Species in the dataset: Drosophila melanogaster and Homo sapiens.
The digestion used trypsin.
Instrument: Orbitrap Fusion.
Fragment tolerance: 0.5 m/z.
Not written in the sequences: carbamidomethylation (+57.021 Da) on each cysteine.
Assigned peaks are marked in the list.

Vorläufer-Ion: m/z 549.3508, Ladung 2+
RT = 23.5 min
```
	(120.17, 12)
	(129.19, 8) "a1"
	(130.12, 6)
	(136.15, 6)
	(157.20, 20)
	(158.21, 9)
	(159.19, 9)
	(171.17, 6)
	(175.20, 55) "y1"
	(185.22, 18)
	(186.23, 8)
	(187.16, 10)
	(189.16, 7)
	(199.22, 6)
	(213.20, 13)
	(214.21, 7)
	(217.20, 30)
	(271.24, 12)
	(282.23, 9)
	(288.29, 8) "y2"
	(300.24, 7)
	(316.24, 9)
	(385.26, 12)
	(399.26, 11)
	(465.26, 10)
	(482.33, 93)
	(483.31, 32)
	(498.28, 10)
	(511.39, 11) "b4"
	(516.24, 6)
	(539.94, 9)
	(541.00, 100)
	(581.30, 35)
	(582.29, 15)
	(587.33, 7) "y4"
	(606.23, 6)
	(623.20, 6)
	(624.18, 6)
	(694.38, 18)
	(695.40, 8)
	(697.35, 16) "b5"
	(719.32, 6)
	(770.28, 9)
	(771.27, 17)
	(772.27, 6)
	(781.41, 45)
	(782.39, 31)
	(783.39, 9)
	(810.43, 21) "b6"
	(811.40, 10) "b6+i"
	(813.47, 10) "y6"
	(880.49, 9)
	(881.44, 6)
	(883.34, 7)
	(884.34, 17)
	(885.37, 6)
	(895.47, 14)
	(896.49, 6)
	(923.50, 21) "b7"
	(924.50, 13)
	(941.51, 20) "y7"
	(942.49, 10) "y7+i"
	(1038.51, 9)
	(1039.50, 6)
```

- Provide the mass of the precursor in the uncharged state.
  From (m/z − 1.00728) × 2 we get 1096.687 Da.

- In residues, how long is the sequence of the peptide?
  It has 8 residues.

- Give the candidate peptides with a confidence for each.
    RQLIWLLR 0.99

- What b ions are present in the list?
  b4, b5, b6 and b7.

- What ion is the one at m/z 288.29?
  m/z 288.29 is y2: the last 2 residues (LR), charge 1+.

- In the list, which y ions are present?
  y1, y2, y4, y6 and y7.